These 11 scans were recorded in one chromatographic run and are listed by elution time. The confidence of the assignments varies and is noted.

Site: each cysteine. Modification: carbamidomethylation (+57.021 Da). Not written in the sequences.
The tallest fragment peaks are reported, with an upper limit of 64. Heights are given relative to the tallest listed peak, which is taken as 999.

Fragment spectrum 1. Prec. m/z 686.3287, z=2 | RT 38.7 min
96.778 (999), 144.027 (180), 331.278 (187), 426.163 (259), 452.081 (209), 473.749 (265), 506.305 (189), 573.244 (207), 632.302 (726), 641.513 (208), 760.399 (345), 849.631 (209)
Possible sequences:
1. (-17.03)-QAQDSVKEEAQR	strong
Peak assignments:
96.778 999 n/a
144.027 180 n/a
331.278 187 n/a
426.163 259 b4
452.081 209 n/a
473.749 265 y8^2
506.305 189 n/a
573.244 207 n/a
632.302 726 y5
641.513 208 n/a
760.399 345 y6
849.631 209 n/a

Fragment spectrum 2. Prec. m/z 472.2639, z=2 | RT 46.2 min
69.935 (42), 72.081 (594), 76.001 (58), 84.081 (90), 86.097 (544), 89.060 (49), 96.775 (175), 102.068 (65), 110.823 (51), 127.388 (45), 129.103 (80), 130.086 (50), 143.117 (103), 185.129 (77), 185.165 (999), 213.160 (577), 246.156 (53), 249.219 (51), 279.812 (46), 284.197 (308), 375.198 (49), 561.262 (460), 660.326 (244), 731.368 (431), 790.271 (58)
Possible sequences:
1. VLAVGEEAR	very strong
Peak assignments:
69.935 42 n/a
72.081 594 imm V
76.001 58 n/a
84.081 90 n/a
86.097 544 imm L/I
89.060 49 n/a
96.775 175 n/a
102.068 65 n/a
110.823 51 n/a
127.388 45 n/a
129.103 80 n/a
130.086 50 n/a
143.117 103 n/a
185.129 77 internal-LA
185.165 999 a2
213.160 577 b2
246.156 53 y2
249.219 51 n/a
279.812 46 n/a
284.197 308 b3
375.198 49 y3
561.262 460 y5
660.326 244 y6
731.368 431 y7
790.271 58 n/a

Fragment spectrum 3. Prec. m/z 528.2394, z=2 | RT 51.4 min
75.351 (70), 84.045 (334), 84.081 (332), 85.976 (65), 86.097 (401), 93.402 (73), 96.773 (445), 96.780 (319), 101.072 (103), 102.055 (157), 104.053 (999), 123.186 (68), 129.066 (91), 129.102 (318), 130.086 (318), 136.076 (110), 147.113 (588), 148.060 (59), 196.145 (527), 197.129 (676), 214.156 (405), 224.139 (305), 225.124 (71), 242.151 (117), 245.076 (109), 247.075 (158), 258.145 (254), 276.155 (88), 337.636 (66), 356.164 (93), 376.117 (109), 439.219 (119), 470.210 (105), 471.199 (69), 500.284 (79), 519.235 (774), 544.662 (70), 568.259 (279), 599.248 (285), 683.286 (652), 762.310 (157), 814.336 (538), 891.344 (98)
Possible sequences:
1. QLMDEYEK	very strong
Peak assignments:
75.351 70 n/a
84.045 334 imm E-H2O
84.081 332 imm K-NH3
85.976 65 n/a
86.097 401 imm L/I
93.402 73 n/a
96.773 445 n/a
96.780 319 n/a
101.072 103 a1
102.055 157 imm E
104.053 999 imm M
123.186 68 n/a
129.066 91 n/a
129.102 318 y1-H2O
130.086 318 y1-NH3
136.076 110 imm Y
147.113 588 y1
148.060 59 n/a
196.145 527 n/a
197.129 676 n/a
214.156 405 a2
224.139 305 b2-H2O
225.124 71 b2-NH3
242.151 117 b2
245.076 109 internal-DE
247.075 158 internal-MD
258.145 254 y2-H2O
276.155 88 y2
337.636 66 n/a
356.164 93 b3-NH3
376.117 109 internal-MDE
439.219 119 y3
470.210 105 b4-H2O
471.199 69 b4-NH3
500.284 79 n/a
519.235 774 precursor-H2O^2
544.662 70 n/a
568.259 279 y4
599.248 285 b5-H2O
683.286 652 y5
762.310 157 b6-H2O
814.336 538 y6
891.344 98 b7-H2O

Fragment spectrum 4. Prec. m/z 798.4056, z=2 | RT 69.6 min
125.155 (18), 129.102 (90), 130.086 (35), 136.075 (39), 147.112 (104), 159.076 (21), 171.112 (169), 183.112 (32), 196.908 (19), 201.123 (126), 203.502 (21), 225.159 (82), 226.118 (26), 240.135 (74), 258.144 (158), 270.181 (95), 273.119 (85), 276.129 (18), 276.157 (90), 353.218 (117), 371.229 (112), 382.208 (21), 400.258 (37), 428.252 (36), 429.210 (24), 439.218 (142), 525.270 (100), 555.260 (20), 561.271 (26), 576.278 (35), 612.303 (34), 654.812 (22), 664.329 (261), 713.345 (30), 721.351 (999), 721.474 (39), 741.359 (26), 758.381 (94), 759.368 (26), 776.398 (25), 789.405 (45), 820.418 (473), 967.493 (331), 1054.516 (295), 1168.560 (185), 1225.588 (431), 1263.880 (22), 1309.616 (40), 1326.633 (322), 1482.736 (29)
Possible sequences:
1. LGVTGNSFVGPQYEK	very strong
Peak assignments:
125.155 18 n/a
129.102 90 y1-H2O
130.086 35 y1-NH3
136.075 39 imm Y
147.112 104 y1
159.076 21 internal-TG
171.112 169 b2
183.112 32 internal-VT-H2O
196.908 19 n/a
201.123 126 internal-VT
203.502 21 n/a
225.159 82 n/a
226.118 26 internal-PQ
240.135 74 n/a
258.144 158 y2-H2O
270.181 95 b3
273.119 85 internal-TGN
276.129 18 n/a
276.157 90 y2
353.218 117 b4-H2O
371.229 112 b4
382.208 21 internal-VGPQ
400.258 37 a5
428.252 36 b5
429.210 24 n/a
439.218 142 y3
525.270 100 b6-NH3
555.260 20 n/a
561.271 26 n/a
576.278 35 y10-NH3^2
612.303 34 b7-NH3
654.812 22 y12-H2O^2
664.329 261 y5
713.345 30 y13^2
721.351 999 y6
721.474 39 n/a
741.359 26 n/a
758.381 94 b8-H2O
759.368 26 b8-NH3
776.398 25 b8
789.405 45 precursor-H2O^2
820.418 473 y7
967.493 331 y8
1054.516 295 y9
1168.560 185 y10
1225.588 431 y11
1263.880 22 n/a
1309.616 40 y12-NH3
1326.633 322 y12
1482.736 29 y14

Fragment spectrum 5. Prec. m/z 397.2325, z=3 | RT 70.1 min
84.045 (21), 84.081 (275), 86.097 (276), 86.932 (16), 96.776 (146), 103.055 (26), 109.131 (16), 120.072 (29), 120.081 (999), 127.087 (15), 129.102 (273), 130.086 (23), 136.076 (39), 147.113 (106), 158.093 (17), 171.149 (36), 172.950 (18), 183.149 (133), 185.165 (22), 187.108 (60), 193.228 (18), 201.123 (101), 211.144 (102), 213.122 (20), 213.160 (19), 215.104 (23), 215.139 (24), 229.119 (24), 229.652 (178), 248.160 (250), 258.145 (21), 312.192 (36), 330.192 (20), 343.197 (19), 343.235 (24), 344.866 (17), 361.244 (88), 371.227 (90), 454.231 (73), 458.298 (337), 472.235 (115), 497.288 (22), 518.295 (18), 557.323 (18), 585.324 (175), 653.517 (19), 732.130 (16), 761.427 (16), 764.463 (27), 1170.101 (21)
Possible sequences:
1. DVKEIFPITK	very strong
Peak assignments:
84.045 21 imm E-H2O
84.081 275 imm K-NH3
86.097 276 imm L/I
86.932 16 n/a
96.776 146 n/a
103.055 26 n/a
109.131 16 n/a
120.072 29 n/a
120.081 999 imm F
127.087 15 n/a
129.102 273 y1-H2O
130.086 23 y1-NH3
136.076 39 n/a
147.113 106 y1
158.093 17 n/a
171.149 36 n/a
172.950 18 n/a
183.149 133 internal-PI-CO
185.165 22 n/a
187.108 60 a2
193.228 18 n/a
201.123 101 n/a
211.144 102 internal-PI
213.122 20 n/a
213.160 19 n/a
215.104 23 b2
215.139 24 internal-IT
229.119 24 n/a
229.652 178 y4^2
248.160 250 y2
258.145 21 internal-KE
312.192 36 internal-PIT
330.192 20 n/a
343.197 19 b3
343.235 24 y3-H2O
344.866 17 n/a
361.244 88 y3
371.227 90 internal-KEI
454.231 73 b4-H2O
458.298 337 y4
472.235 115 b4
497.288 22 n/a
518.295 18 internal-KEIF
557.323 18 n/a
585.324 175 b5
653.517 19 n/a
732.130 16 n/a
761.427 16 n/a
764.463 27 n/a
1170.101 21 n/a

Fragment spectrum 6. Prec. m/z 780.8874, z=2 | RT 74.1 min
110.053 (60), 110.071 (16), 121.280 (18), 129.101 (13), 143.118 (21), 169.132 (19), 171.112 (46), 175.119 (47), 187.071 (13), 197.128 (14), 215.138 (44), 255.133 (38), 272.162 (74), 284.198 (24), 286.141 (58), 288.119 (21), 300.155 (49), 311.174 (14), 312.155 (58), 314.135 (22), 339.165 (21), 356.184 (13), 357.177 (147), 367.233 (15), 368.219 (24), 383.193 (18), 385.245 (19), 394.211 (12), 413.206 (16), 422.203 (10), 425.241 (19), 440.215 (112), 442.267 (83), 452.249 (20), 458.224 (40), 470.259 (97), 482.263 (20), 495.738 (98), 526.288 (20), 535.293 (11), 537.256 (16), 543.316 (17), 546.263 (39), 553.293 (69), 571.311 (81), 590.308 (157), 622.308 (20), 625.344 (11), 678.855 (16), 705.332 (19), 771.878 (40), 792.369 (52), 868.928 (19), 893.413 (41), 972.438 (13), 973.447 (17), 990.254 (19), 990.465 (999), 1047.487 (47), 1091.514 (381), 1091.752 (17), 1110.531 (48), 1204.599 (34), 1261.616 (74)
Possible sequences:
1. ADLGLTPTSDGNMIR	very strong
Peak assignments:
110.053 60 n/a
110.071 16 n/a
121.280 18 n/a
129.101 13 n/a
143.118 21 internal-LG-CO
169.132 19 n/a
171.112 46 internal-LG
175.119 47 y1
187.071 13 b2
197.128 14 internal-LT-H2O
215.138 44 internal-LT
255.133 38 n/a
272.162 74 a3
284.198 24 internal-LGL
286.141 58 internal-DLG
288.119 21 n/a
300.155 49 b3
311.174 14 n/a
312.155 58 n/a
314.135 22 n/a
339.165 21 b4-H2O
356.184 13 n/a
357.177 147 b4
367.233 15 n/a
368.219 24 n/a
383.193 18 n/a
385.245 19 internal-LGLT
394.211 12 n/a
413.206 16 n/a
422.203 10 n/a
425.241 19 n/a
440.215 112 n/a
442.267 83 a5
452.249 20 b5-H2O
458.224 40 n/a
470.259 97 b5
482.263 20 n/a
495.738 98 y9^2
526.288 20 n/a
535.293 11 n/a
537.256 16 y10-H2O^2
543.316 17 a6
546.263 39 y10^2
553.293 69 b6-H2O
571.311 81 b6
590.308 157 y5
622.308 20 y12-H2O^2
625.344 11 n/a
678.855 16 y13-H2O^2
705.332 19 y6
771.878 40 precursor-H2O^2
792.369 52 y7
868.928 19 n/a
893.413 41 y8
972.438 13 n/a
973.447 17 y9-NH3
990.254 19 n/a
990.465 999 y9
1047.487 47 n/a
1091.514 381 y10
1091.752 17 n/a
1110.531 48 n/a
1204.599 34 y11
1261.616 74 y12

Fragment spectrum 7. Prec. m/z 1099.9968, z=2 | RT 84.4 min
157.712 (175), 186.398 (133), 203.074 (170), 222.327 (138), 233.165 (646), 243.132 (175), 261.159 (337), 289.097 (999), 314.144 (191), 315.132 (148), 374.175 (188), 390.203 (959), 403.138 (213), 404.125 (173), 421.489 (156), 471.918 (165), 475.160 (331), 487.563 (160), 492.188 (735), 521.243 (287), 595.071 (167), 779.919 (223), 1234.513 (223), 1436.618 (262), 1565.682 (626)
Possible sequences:
1. FIEMIETTEKEGEAVCQNA	strong
Peak assignments:
157.712 175 n/a
186.398 133 n/a
203.074 170 n/a
222.327 138 n/a
233.165 646 a2
243.132 175 internal-IE
261.159 337 b2
289.097 999 internal-CQ
314.144 191 y3-H2O
315.132 148 y3-NH3
374.175 188 internal-IEM
390.203 959 b3
403.138 213 internal-CQN
404.125 173 n/a
421.489 156 n/a
471.918 165 n/a
475.160 331 y4-NH3
487.563 160 n/a
492.188 735 y4
521.243 287 b4
595.071 167 n/a
779.919 223 n/a
1234.513 223 y11
1436.618 262 y13
1565.682 626 y14

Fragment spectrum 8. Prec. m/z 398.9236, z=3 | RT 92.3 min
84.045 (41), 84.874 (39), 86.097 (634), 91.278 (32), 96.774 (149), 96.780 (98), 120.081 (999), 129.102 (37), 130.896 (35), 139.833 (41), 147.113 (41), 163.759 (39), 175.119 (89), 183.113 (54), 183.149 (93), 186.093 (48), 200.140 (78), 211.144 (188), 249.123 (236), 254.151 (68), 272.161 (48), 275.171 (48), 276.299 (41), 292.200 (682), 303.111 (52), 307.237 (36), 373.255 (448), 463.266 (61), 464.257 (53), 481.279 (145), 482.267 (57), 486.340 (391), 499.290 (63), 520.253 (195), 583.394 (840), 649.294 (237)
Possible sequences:
1. QVGLTLPLVVR	very strong
Peak assignments:
84.045 41 imm Q-NH3
84.874 39 n/a
86.097 634 imm L/I
91.278 32 n/a
96.774 149 n/a
96.780 98 n/a
120.081 999 n/a
129.102 37 n/a
130.896 35 n/a
139.833 41 n/a
147.113 41 n/a
163.759 39 n/a
175.119 89 y1
183.113 54 n/a
183.149 93 internal-LP-CO
186.093 48 n/a
200.140 78 a2
211.144 188 internal-LP
249.123 236 n/a
254.151 68 internal-GLT-H2O
272.161 48 internal-GLT
275.171 48 n/a
276.299 41 n/a
292.200 682 y5^2
303.111 52 n/a
307.237 36 n/a
373.255 448 y3
463.266 61 n/a
464.257 53 n/a
481.279 145 b5-H2O
482.267 57 n/a
486.340 391 y4
499.290 63 b5
520.253 195 n/a
583.394 840 y5
649.294 237 n/a

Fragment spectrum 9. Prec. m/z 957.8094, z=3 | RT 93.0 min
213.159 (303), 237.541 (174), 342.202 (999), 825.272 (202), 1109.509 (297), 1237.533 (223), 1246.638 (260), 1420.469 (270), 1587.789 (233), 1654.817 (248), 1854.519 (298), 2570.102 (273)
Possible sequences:
1. VLEINPNHEVFQTLQDAFEQDKEK	weak
Peak assignments:
213.159 303 b2
237.541 174 n/a
342.202 999 b3
825.272 202 n/a
1109.509 297 y9
1237.533 223 n/a
1246.638 260 n/a
1420.469 270 n/a
1587.789 233 n/a
1654.817 248 n/a
1854.519 298 n/a
2570.102 273 n/a

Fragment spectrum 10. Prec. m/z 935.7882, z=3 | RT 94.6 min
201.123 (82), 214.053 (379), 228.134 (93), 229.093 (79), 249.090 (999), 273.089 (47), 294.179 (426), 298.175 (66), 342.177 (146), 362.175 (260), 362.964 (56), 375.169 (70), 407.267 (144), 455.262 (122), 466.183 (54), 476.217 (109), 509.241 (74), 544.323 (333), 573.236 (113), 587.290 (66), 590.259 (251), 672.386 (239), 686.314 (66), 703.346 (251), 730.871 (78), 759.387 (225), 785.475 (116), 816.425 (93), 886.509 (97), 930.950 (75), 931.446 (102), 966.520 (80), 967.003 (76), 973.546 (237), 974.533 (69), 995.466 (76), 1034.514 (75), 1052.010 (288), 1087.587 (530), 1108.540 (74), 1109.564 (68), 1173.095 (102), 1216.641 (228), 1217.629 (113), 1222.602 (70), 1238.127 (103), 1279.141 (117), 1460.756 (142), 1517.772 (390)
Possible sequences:
1. TM(+15.99)LNNIIENNDGPFENSTIQHIFK	very strong
Peak assignments:
201.123 82 n/a
214.053 379 n/a
228.134 93 internal-LN
229.093 79 internal-NN
249.090 999 b2
273.089 47 n/a
294.179 426 y2
298.175 66 b3-CH4SO
342.177 146 internal-LNN
362.175 260 b3
362.964 56 n/a
375.169 70 internal-M(+15.99)LN
407.267 144 y3
455.262 122 internal-LNNI
466.183 54 n/a
476.217 109 b4
509.241 74 n/a
544.323 333 y4
573.236 113 b5-NH3
587.290 66 n/a
590.259 251 b5
672.386 239 y5
686.314 66 b6-NH3
703.346 251 b6
730.871 78 y12^2
759.387 225 y13^2
785.475 116 y6
816.425 93 b7
886.509 97 y7
930.950 75 y16^2
931.446 102 y16^2 M+1
966.520 80 n/a
967.003 76 n/a
973.546 237 y8
974.533 69 n/a
995.466 76 y17^2
1034.514 75 n/a
1052.010 288 y18^2
1087.587 530 y9
1108.540 74 y19^2
1109.564 68 b10-CH4SO
1173.095 102 n/a
1216.641 228 y10
1217.629 113 n/a
1222.602 70 y21^2
1238.127 103 n/a
1279.141 117 y22^2
1460.756 142 y12
1517.772 390 y13

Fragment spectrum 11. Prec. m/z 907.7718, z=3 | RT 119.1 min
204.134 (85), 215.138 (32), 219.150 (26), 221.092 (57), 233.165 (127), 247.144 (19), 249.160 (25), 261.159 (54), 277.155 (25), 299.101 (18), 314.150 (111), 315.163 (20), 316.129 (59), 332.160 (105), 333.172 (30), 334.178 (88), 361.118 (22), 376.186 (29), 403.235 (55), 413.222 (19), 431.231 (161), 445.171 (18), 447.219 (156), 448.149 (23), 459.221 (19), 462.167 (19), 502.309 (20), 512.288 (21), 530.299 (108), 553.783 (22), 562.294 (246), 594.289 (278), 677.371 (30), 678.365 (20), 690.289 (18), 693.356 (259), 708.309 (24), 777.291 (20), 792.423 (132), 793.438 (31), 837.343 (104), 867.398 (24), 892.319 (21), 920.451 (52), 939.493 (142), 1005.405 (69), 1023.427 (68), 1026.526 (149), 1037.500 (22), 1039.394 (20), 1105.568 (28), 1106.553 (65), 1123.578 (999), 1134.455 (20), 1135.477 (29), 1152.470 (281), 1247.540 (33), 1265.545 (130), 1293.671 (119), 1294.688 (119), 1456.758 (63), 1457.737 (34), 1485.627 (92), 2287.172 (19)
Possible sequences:
1. FIDTCAEWEIYGIPSFVVFNEGK	very strong
Peak assignments:
204.134 85 y2
215.138 32 n/a
219.150 26 internal-FV-CO
221.092 57 internal-YG
233.165 127 a2
247.144 19 internal-FV
249.160 25 internal-IY-CO
261.159 54 b2
277.155 25 internal-IY
299.101 18 n/a
314.150 111 internal-PSF-H2O
315.163 20 y3-H2O
316.129 59 internal-EW
332.160 105 internal-PSF
333.172 30 y3
334.178 88 internal-IYG
361.118 22 internal-CAE
376.186 29 b3
403.235 55 n/a
413.222 19 n/a
431.231 161 internal-YGIP
445.171 18 internal-EWE
447.219 156 y4
448.149 23 internal-DTCA
459.221 19 b4-H2O
462.167 19 internal-TCAE
502.309 20 n/a
512.288 21 n/a
530.299 108 internal-PSFVV
553.783 22 y10-NH3^2
562.294 246 y10^2
594.289 278 y5
677.371 30 n/a
678.365 20 n/a
690.289 18 b6-H2O
693.356 259 y6
708.309 24 b6
777.291 20 n/a
792.423 132 y7
793.438 31 n/a
837.343 104 b7
867.398 24 n/a
892.319 21 n/a
920.451 52 n/a
939.493 142 y8
1005.405 69 b8-H2O
1023.427 68 b8
1026.526 149 y9
1037.500 22 n/a
1039.394 20 n/a
1105.568 28 y10-H2O
1106.553 65 y10-NH3
1123.578 999 y10
1134.455 20 b9-H2O
1135.477 29 n/a
1152.470 281 b9
1247.540 33 b10-H2O
1265.545 130 b10
1293.671 119 y12
1294.688 119 n/a
1456.758 63 y13
1457.737 34 n/a
1485.627 92 b12
2287.172 19 n/a

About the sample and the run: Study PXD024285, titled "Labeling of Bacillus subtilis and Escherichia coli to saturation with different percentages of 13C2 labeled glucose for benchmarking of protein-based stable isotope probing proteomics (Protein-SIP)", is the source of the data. Species in the dataset: Escherichia coli and Bacillus subtilis subsp. subtilis 6051-HGW. Conditions of this sample: strain: ATCC 6051; material: cells; medium: Bacillus minimal medium with glucose; treatment: glucose-2-13C labeling; dose: 0% 13C2 glucose (natural abundance). Digestion protease: trypsin. Which instrument and fragmentation? Q Exactive Plus and HCD.